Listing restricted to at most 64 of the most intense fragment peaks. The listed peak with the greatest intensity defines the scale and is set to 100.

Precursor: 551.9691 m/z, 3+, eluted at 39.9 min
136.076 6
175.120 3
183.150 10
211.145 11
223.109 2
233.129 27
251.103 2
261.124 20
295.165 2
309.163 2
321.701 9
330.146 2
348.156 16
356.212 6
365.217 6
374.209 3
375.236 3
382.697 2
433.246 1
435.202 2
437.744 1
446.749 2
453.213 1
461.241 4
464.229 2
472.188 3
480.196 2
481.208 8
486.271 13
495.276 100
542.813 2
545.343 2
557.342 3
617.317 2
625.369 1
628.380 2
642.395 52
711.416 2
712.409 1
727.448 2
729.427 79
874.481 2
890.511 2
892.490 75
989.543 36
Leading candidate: HK[Acetyl]ATHFYVAPTALR
Confidence in the match: 85%
Runners-up: something else (prob. 15%)
Mods: acetylation on K2 | Theoretical neutral mass: 1652.8787 Da | Matched intensity: 5% | Cleavages seen: 6 of 13 | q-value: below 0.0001 | From protein: Acetyl-coenzyme A synthetase 2 (ACS2, P52910) | Position in protein: 363-376
Annotated peaks:
mz,ion
136.076,imm(Y)
175.120,y1
557.342,y5
628.380,y6
309.163,b5^2
382.697,b6^2
727.448,y7
890.511,y8
617.317,b5
464.229,b7^2

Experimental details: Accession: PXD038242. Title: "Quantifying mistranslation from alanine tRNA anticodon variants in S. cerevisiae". The specimen is from Saccharomyces cerevisiae. Experimental condition: material: cells; medium: medium lacking leucine and uracil. Protease used: trypsin. The fragmentation method was HCD, and the measurements were made on Orbitrap Eclipse.